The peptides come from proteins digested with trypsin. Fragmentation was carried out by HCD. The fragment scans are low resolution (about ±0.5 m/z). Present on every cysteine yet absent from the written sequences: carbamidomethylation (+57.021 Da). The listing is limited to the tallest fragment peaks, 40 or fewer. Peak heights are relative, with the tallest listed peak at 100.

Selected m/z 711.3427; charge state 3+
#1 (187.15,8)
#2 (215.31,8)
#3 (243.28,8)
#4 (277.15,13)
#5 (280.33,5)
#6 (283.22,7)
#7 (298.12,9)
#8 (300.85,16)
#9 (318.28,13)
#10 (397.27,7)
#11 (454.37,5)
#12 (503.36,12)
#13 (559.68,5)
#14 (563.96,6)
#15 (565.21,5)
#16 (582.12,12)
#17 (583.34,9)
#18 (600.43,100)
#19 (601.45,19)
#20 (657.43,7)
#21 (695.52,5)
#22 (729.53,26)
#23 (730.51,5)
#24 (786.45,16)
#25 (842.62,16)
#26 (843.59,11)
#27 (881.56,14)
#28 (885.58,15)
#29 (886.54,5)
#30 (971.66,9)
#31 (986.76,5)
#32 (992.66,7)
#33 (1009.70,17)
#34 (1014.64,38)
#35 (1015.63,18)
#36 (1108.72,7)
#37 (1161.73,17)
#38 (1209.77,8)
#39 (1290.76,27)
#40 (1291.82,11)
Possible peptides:
1. KLNEGDEVEFEIEPGQNGK (99%)
Formula: C91H142N24O35
Theoretical neutral mass: 2131.0069 Da
Cleavages seen: 11 of 18
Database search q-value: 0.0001
Protein's organism: Deinococcus radiodurans
Observed mass: 2131.006 Da
Ions assigned:
* 243.28 = b4^2+
* 300.85 = y6^2+
* 318.28 = y3
* 503.36 = y5
* 600.43 = y6
* 601.45 = y6 isotope
* 657.43 = b6
* 729.53 = y7
* 730.51 = y7 isotope
* 786.45 = b7
* 842.62 = y8
* 843.59 = y8 isotope
* 885.58 = b8
* 886.54 = b8 isotope
* 971.66 = y9
* 1014.64 = b9
* 1015.63 = b9 isotope
* 1161.73 = b10
* 1290.76 = b11
* 1291.82 = b11 isotope